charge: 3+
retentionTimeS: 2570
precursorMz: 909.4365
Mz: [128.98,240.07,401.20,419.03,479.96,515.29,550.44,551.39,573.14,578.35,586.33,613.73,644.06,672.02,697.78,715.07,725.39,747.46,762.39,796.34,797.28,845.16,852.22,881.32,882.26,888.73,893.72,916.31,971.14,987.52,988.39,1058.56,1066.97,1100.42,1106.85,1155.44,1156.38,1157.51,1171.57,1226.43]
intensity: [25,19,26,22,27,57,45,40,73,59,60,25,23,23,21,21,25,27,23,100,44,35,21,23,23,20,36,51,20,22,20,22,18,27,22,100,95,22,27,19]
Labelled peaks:
y(5) 573.14
y(10) 916.31
y(11) +A 987.52
y(12) +A 1058.56
y(13) +P 1155.44
y(13)++ 578.35
y(14) +A 1226.43
y(14)++ 613.73
b(4) 419.03
b(12)++ 515.29
b(13) +A 1100.42
b(14) +A 1171.57
b(14)++ 586.33
b(17)++ +GGG 672.02
y(1)-H2O 128.98
b(18)++ or y(7) 715.07
Match: LASM(+15.99)PSGGAVAAAAGGGSAAPAAGGSAAPAEEK (0.90)
Modified residues: oxidation on M4
Chemical formula: C112H184N34O43S
Calculated monoisotopic mass: 2725.2977 Da
Precursor error: -3.7 ppm
Matched intensity: 45%
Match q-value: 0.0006
Source protein: Large ribosomal subunit protein P2 (rplp2.S, Q6GQC6)
Organism: Xenopus laevis
Residues the ladder does not order: L1-M4, P5-A12, S18-A19, G24-A28, P29-K33

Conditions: The sample under study is from Xenopus laevis. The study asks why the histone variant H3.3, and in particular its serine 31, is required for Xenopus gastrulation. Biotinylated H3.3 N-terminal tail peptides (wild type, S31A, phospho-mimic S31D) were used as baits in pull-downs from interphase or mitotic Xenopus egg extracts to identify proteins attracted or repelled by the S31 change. Experimental condition: material: egg extract; extract: biotinylated H3.3 N-terminal tail peptide pull-down, streptavidin beads. The sample was digested using trypsin. Recorded with HCD fragmentation (instrument: Orbitrap Fusion). MS2 resolution: low (0.5 m/z tolerance).